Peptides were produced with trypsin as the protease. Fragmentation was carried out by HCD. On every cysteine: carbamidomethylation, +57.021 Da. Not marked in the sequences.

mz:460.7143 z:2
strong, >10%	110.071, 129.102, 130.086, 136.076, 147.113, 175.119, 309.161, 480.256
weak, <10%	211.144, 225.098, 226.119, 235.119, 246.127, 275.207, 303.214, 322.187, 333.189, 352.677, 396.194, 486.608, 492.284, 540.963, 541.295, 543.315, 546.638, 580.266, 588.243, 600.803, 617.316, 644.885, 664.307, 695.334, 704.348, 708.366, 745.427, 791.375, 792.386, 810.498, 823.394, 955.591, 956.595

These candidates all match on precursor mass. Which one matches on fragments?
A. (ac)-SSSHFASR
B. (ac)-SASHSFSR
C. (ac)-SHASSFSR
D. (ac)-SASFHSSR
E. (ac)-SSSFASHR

(ac)-SSSHFASR, labeled A.

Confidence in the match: 99%
Peak labels: 110.071 immonium H | 175.119 y1 | 309.161 y5^2 | 333.189 y3 | 352.677 y6^2 | 396.194 y7^2 | 480.256 y4 | 588.243 b5 | 617.316 y5 | 704.348 y6 | 791.375 y7